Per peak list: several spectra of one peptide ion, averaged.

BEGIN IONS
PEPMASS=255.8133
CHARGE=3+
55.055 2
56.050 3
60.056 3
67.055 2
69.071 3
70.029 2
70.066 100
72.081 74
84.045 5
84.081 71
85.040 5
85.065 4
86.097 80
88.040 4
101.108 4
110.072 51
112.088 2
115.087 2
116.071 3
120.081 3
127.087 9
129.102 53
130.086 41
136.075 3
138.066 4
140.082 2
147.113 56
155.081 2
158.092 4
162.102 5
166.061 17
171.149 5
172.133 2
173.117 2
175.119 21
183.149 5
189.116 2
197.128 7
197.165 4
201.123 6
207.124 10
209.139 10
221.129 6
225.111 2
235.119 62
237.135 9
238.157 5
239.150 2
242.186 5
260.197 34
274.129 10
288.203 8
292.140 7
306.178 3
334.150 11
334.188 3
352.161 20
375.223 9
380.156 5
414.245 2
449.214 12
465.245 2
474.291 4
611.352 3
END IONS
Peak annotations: y1 +K at 147.113, y2 +L at 260.197, y3 +D at 375.223, y4 +V at 474.291, y5 +H at 611.352, y5++ at 306.178, b2 +GP at 155.081, b3 +H at 292.140, y1-H2O at 129.102, y1-NH3 at 130.086, y2-H2O at 242.186, b3-H2O at 274.129, a2 at 127.087, int. PH-CO at 207.124, int. HV-CO at 209.139, int. PH at 235.119, int. HV at 237.135, int. PHV at 334.188, int. HVD at 352.161, int. PHVD at 449.214, int. HVDL at 465.245, P immonium at 70.066, V immonium at 72.081, K-NH3 immonium at 84.081, L/I immonium at 86.097, D immonium at 88.040, K immonium at 101.108, H immonium at 110.072
Possible sequences:
1. GPHVDLK: 99%
Formula: C34H56N10O10
Bonds covered: 5 of 6
Order taken from the database: G1-P2

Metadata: The sample was sourced from Mus musculus. Fragmentation | HCD.